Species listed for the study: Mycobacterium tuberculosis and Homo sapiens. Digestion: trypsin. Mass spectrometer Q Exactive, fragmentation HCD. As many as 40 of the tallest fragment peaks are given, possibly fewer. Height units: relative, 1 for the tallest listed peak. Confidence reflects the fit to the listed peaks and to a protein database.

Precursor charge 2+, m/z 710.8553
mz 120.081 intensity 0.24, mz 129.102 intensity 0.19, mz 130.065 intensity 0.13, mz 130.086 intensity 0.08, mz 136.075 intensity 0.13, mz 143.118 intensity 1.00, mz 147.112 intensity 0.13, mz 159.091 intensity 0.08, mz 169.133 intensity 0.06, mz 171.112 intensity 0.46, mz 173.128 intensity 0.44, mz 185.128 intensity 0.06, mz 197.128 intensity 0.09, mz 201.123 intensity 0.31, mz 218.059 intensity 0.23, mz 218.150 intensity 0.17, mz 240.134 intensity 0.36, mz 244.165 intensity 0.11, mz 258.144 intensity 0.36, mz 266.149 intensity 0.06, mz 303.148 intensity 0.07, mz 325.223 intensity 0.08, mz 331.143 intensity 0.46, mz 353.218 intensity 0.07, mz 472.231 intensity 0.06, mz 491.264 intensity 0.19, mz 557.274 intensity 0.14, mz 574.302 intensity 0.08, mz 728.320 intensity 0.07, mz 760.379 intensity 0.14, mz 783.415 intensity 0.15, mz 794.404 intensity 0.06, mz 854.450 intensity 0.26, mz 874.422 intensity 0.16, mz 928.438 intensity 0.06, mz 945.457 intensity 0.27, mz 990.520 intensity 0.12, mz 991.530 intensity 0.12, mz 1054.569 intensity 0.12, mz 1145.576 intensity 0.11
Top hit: KGDEGPPGDPGLPGK (50%); or KAGAASADM[+15.9949]AAELAK (15%)
Different peptides fit this precursor.
Ion assignments (first sequence): y1-H2O at 129.102; y1-NH3 at 130.086; y1 at 147.112; y11 at 991.530